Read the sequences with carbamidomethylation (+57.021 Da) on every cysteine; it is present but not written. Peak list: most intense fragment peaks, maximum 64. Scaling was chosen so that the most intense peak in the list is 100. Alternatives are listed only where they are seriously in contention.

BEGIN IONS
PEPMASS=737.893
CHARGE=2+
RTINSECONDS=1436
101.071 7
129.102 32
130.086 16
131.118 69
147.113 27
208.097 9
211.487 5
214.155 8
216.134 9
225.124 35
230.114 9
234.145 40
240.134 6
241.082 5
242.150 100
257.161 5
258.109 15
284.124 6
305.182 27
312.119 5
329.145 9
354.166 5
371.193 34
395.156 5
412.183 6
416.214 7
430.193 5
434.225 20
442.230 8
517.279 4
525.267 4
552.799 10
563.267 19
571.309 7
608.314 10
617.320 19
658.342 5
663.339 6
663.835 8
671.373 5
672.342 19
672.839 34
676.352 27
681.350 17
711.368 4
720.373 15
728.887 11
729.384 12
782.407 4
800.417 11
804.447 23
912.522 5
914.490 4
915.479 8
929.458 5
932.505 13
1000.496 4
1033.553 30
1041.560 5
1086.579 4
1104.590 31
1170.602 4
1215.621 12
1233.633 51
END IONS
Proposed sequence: LQEATQKLEEASK
Assignment confidence: 0.99
Could also be: none in contention
Mods: none; Molecular formula: C62H107N17O24; Calculated mass: 1473.7675 Da
Annotation: 242.150 (b2), 1233.633 (y11), 234.145 (y2), 225.124 (b2-NH3), 672.839 (y12-NH3++), 371.193 (b3), 129.102 (y1-H2O), 1104.590 (y10), 1033.553 (y9), 305.182 (y3), 676.352 (y6), 147.113 (y1), 804.447 (y7), 434.225 (y4), 617.320 (y11++), 672.342 (y12-H2O++), 563.267 (y5), 681.350 (y12++), 130.086 (y1-NH3), 258.109 (internal QE), 932.505 (y8), 1215.621 (y11-H2O), 729.384 (prec-NH3++), 728.887 (prec-H2O++), 608.314 (y11-H2O++), 552.799 (y10++), 216.134 (y2-H2O), 230.114 (internal TQ), 329.145 (internal QEA), 442.230 (b4), 915.479 (y8-NH3), 214.155 (a2), 416.214 (y4-H2O), 101.071 (imm. Q), 658.342 (y6-H2O), 912.522 (b8), 257.161 (internal QK), 1041.560 (b9), 354.166 (b3-NH3), 430.193 (internal QEAT), 1086.579 (y10-H2O), 782.407 (b7-NH3), 525.267 (b5-H2O), 1170.602 (b10), 517.279 (y9++), 914.490 (y8-H2O)

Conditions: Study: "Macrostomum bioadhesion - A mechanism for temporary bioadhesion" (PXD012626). Taxonomy: Macrostomum lignano. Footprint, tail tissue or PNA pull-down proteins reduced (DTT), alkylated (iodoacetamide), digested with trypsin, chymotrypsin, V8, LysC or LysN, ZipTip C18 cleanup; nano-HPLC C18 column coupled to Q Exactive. Sample details: strain: DV1. Protease for the digest: trypsin. Measured on Q Exactive (HCD).